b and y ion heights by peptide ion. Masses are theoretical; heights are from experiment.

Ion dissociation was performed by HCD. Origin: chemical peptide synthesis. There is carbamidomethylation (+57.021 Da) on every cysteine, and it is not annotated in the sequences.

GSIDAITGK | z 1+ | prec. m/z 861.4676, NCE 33
m=147.113;h=0.120 <y1>
m=204.134;h=0.140 <y2>
m=305.182;h=1.000 <y3>
m=373.172;h=0.250 <b4>
m=418.266;h=0.340 <y4>
m=444.209;h=0.620 <b5>
m=489.303;h=0.200 <y5>
m=557.293;h=0.090 <b6>
m=604.330;h=0.190 <y6>
m=658.341;h=0.100 <b7>
m=717.414;h=0.090 <y7>

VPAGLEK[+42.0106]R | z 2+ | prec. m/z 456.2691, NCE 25
m=197.128;h=0.060 <b2>
m=268.166;h=0.020 <b3>
m=345.224;h=0.020 <y2>
m=358.208;h=0.020 <y6^2>
m=406.735;h=1.000 <y7^2>
m=474.267;h=0.030 <y3>
m=587.351;h=0.020 <y4>
m=644.373;h=0.100 <y5>
m=715.410;h=0.200 <y6>
m=812.462;h=0.070 <y7>

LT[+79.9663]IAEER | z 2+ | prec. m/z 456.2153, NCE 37
m=175.119;h=0.450 <y1>
m=295.105;h=0.030 <b2>
m=304.162;h=0.560 <y2>
m=433.204;h=0.190 <y3>
m=504.241;h=1.000 <y4>
m=617.325;h=0.490 <y5>

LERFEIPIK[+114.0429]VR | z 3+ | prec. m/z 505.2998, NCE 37
m=175.119;h=0.120 <y1>
m=243.134;h=0.020 <b2>
m=274.187;h=0.090 <y2>
m=338.177;h=0.040 <b5^2>
m=363.735;h=0.220 <y5^2>
m=399.235;h=0.080 <b3>
m=516.325;h=0.510 <y3>
m=546.303;h=0.070 <b4>
m=629.409;h=0.350 <y4>
m=636.383;h=0.020 <y9^2>
m=675.346;h=1.000 <b5>
m=700.904;h=0.030 <y10^2>
m=726.462;h=0.770 <y5>
m=788.430;h=0.250 <b6>
m=839.546;h=0.010 <y6>

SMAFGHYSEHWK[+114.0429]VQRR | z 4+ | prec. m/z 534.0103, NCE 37
m=175.119;h=0.160 <y1>
m=219.080;h=0.150 <b2>
m=290.117;h=0.020 <b3>
m=400.746;h=0.010 <y5^2>
m=493.786;h=0.080 <y6^2>
m=547.278;h=0.320 <y11^3>
m=562.315;h=0.180 <y7^2>
m=566.285;h=0.150 <y12^3>
m=615.308;h=0.140 <y13^3>
m=626.837;h=0.060 <y8^2>
m=638.987;h=0.110 <y14^3>
m=670.353;h=0.490 <y9^2>
m=682.667;h=0.020 <y15^3>
m=751.884;h=1.000 <y10^2>
m=820.414;h=0.140 <y11^2>
m=848.924;h=0.430 <y12^2>
m=922.459;h=0.060 <y13^2>
m=957.977;h=0.010 <y14^2>

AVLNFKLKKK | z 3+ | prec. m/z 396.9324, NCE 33
m=147.113;h=1.000 <y1>
m=171.113;h=0.420 <b2>
m=275.208;h=0.310 <y2>
m=322.745;h=0.060 <y5^2>
m=396.279;h=0.130 <y6^2>
m=398.240;h=0.040 <b4>
m=403.303;h=0.110 <y3>
m=453.300;h=0.400 <y7^2>
m=509.842;h=0.410 <y8^2>
m=516.387;h=0.300 <y4>
m=559.376;h=0.090 <y9^2>
m=644.482;h=0.280 <y5>
m=791.550;h=0.360 <y6>
m=905.593;h=0.210 <y7>

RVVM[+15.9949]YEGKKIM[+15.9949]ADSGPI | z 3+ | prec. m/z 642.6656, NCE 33
m=229.155;h=1.000 <y2>
m=251.644;h=0.040 <b4^2>
m=256.177;h=0.020 <b2>
m=286.176;h=0.120 <y3>
m=355.245;h=0.070 <b3>
m=373.208;h=0.020 <y4>
m=397.697;h=0.020 <b6^2>
m=502.281;h=0.130 <b4>
m=554.303;h=0.030 <b9^2>
m=610.845;h=0.040 <b10^2>
m=665.344;h=0.080 <b5>
m=684.362;h=0.040 <b11^2>
m=719.881;h=0.050 <b12^2>
m=777.394;h=0.090 <b13^2>
m=794.387;h=0.100 <b6>
m=820.910;h=0.070 <b14^2>
m=835.910;h=0.040 <y15^2>
m=849.421;h=0.570 <b15^2>
m=851.408;h=0.030 <b7>
m=979.503;h=0.050 <b8>
m=1107.598;h=0.010 <b9>

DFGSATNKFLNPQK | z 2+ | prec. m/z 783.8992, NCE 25
m=147.113;h=0.111 <y1>
m=263.103;h=0.111 <b2>
m=372.224;h=1.000 <y3>
m=486.267;h=0.333 <y4>
m=624.341;h=0.111 <y11^2>
m=652.852;h=0.444 <y12^2>
m=726.386;h=0.778 <y13^2>
m=746.420;h=0.222 <y6>
m=988.557;h=0.111 <y8>
m=1081.531;h=0.222 <b10>
m=1089.605;h=0.222 <y9>
m=1195.574;h=0.444 <b11>

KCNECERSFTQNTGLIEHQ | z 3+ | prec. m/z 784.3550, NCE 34
m=147.076;h=0.540 <y1>
m=284.135;h=1.000 <y2>
m=289.133;h=0.130 <b2>
m=413.178;h=0.250 <y3>
m=489.200;h=0.030 <b7^2>
m=526.262;h=0.100 <y4>
m=532.218;h=0.030 <b4>
m=639.346;h=0.040 <y5>
m=656.774;h=0.080 <b10^2>
m=696.367;h=0.120 <y6>
m=720.803;h=0.100 <b11^2>
m=777.825;h=0.110 <b12^2>
m=797.415;h=0.070 <y7>
m=828.349;h=0.080 <b13^2>
m=856.859;h=0.340 <b14^2>
m=910.423;h=0.040 <y15^2>
m=911.458;h=0.070 <y8>
m=913.401;h=0.230 <b15^2>
m=969.943;h=0.060 <b16^2>
m=1031.966;h=0.090 <y17^2>
m=1034.465;h=0.080 <b17^2>
m=1102.994;h=0.030 <b18^2>
m=1111.981;h=0.090 <y18^2>
m=1140.564;h=0.040 <y10>

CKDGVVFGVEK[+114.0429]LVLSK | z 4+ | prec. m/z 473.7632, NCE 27
m=147.113;h=0.150 <y1>
m=234.145;h=0.340 <y2>
m=280.628;h=0.050 <b5^2>
m=289.133;h=0.030 <b2>
m=330.163;h=0.090 <b6^2>
m=347.229;h=0.480 <y3>
m=401.263;h=0.050 <y6^2>
m=404.160;h=0.040 <b3>
m=432.208;h=0.040 <b8^2>
m=446.297;h=0.380 <y4>
m=461.181;h=0.050 <b4>
m=465.785;h=0.080 <y7^2>
m=515.319;h=0.160 <y8^2>
m=543.830;h=0.440 <y9^2>
m=559.381;h=0.230 <y5>
m=560.250;h=1.000 <b5>
m=617.364;h=0.970 <y10^2>
m=659.318;h=0.430 <b6>
m=666.898;h=0.170 <y11^2>
m=723.874;h=0.060 <b12^2>
m=801.519;h=0.130 <y6>
m=806.387;h=0.050 <b7>
m=863.408;h=0.040 <b8>
m=930.562;h=0.230 <y7>
m=1086.652;h=0.070 <y9>